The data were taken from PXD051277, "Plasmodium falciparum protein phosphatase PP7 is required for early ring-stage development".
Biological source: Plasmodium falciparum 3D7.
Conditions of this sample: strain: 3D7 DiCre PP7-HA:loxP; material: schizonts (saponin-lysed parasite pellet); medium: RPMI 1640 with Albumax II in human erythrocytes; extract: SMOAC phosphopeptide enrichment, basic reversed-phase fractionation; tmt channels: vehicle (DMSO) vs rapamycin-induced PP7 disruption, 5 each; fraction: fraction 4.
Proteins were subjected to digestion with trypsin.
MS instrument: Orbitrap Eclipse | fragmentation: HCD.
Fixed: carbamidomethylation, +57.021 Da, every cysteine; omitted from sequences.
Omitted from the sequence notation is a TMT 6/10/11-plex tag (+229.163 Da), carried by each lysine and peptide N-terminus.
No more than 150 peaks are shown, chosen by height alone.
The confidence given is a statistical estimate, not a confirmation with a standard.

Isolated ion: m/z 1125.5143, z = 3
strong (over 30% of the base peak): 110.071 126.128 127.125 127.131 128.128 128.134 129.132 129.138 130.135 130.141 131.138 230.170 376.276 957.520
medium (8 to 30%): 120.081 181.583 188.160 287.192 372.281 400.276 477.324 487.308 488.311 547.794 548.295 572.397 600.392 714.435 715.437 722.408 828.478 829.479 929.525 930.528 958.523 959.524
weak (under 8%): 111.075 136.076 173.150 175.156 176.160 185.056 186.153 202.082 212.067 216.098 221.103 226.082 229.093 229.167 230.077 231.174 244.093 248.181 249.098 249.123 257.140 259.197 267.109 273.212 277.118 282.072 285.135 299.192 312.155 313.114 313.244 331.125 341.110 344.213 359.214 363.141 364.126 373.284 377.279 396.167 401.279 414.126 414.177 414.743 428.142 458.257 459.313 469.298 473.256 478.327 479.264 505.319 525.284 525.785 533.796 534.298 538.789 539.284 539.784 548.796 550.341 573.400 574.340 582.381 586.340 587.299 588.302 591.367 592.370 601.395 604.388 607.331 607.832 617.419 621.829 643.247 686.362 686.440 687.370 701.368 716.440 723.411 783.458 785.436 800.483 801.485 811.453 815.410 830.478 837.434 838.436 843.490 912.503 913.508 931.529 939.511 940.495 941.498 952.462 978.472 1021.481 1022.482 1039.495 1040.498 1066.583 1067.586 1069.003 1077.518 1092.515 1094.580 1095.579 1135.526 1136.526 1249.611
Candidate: GISLNNEHFENDT[+79.9663]NDVLNSDDMNTK, probability 60% / GISLNNEHFENDTNDVLNS[+79.9663]DDMNTK, probability 40%
Positional isomers that this scan does not fully resolve.
Protein: DNA2/NAM7 helicase, putative (PF3D7_1010200, Q8IJU3)
Protein positions: 1745-1769
Protein's organism: Plasmodium falciparum
Measured neutral mass: 3373.521 Da
Annotated peaks, assuming the first: 230.170 is tag ion, 129.132 is reporter, 128.134 is reporter, 127.131 is reporter, 131.138 is reporter, 129.138 is reporter, 110.071 is imm(H), 130.135 is reporter, 127.125 is reporter, 130.141 is reporter, 128.128 is reporter, 126.128 is reporter, 957.520 is b_7, 376.276 is y_1, 487.308 is b_3, 958.523 is b_7 isotope, 714.435 is b_5, 828.478 is b_6, 400.276 is b_2, 287.192 is b_1, 600.392 is b_4, 929.525 is a_7, 829.479 is b_6 isotope, 372.281 is a_2, 477.324 is y_2, 715.437 is b_5 isotope, 547.794 is b_8²⁺, 930.528 is a_7 isotope, 722.408 is y_4, 488.311 is b_3 isotope, 548.295 is b_8²⁺ isotope, 959.524 is b_7 2nd isotope, 120.081 is imm(F), 572.397 is a_4, 591.367 is y_3, 267.109 is int. EH, 231.174 is tag ion isotope, 257.140 is int. HF-CO, 459.313 is a_3, 285.135 is int. HF, 601.395 is b_4 isotope, 723.411 is y_4 isotope, 800.483 is a_6, 837.434 is y_5, 469.298 is b_3-H2O, 230.077 is int. ND, 1094.580 is b_8, 377.279 is y_1 isotope, 1095.579 is b_8 isotope, 249.098 is int. EH-H2O, 401.279 is b_2 isotope, 801.485 is a_6 isotope, 396.167 is int. EHF-H2O, 226.082 is int. NE-H2O, 111.075 is imm(H) isotope, 830.478 is b_6 2nd isotope, 940.495 is b_7-NH3, 244.093 is int. NE, 249.123 is int. FE-CO, 259.197 is a_1, 229.093 is int. NN, 1067.586 is a_8 isotope, 548.796 is b_8²⁺ 2nd isotope, 838.436 is y_5 isotope, 478.327 is y_2 isotope, 277.118 is int. FE, 539.284 is b_8-NH3²⁺, 573.400 is a_4 isotope, 216.098 is int. NT, 1136.526 is y_8-H2O isotope, 582.381 is b_4-H2O, 1066.583 is a_8, 592.370 is y_3 isotope, 686.440 is a_5, 716.440 is b_5 2nd isotope, 931.529 is a_7 2nd isotope, 538.789 is b_8-H2O²⁺, 1135.526 is y_8-H2O, 1039.495 is y_7, 574.340 is y_3-NH3, 811.453 is b_6-NH3, 952.462 is y_6, 373.284 is a_2 isotope, 1021.481 is y_7-H2O, 414.177 is int. EHF, 1040.498 is y_7 isotope, 202.082 is int. NS, 539.784 is b_8-NH3²⁺ isotope, 941.498 is b_7-NH3 isotope, 939.511 is b_7-H2O, 1022.482 is y_7-H2O isotope